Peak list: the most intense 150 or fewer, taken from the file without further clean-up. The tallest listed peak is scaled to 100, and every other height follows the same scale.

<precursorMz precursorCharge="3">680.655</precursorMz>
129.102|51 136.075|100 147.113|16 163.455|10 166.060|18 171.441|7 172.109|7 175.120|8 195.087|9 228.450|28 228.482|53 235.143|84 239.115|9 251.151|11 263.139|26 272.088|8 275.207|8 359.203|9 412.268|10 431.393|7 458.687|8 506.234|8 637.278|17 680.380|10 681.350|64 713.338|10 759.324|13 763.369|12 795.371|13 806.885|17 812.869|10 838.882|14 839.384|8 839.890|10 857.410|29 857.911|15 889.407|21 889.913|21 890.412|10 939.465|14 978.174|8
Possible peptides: {"VYTSTSDVM[Oxidation]THENFHKK": "fairly confident"}
Elemental formula: C88H134N24O30S | From protein: Zinc finger protein castor homolog 1 (CASZ1, Q86V15) | Location: 561-577 | Taxon: Homo sapiens | Precursor neutral mass: 2038.943 Da | Residues the ladder does not order: V1-Y2, T5-T10, H11-F14
Peak identities:
- y1, 147.113
- y2, 275.207
- y3, 412.268
- y7, 939.465
- y13(2+), 795.371
- y14(2+), 838.882
- y15(2+), 889.407
- b2, 263.139
- y1-18, 129.102
- y13-64(2+), 763.369
- y14-64(2+), 806.885
- y15-64(2+), 857.410
- a2, 235.143
- int TH, 239.115
- immonium Y, 136.075
- y14(2+) iso1, 839.384
- y14(2+) iso2, 839.890
- y15-64(2+) iso1, 857.911
- y15(2+) iso1, 889.913
- y15(2+) iso2, 890.412

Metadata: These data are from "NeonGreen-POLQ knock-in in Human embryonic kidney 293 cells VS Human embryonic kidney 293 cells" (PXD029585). Sample species: Homo sapiens. Sample details: strain: HEK-293T; material: nuclear extract; extract: mNeonGreen-Trap immunoprecipitation. The protease here was trypsin. Fragment spectra were generated by HCD and measured on Orbitrap Exploris 480.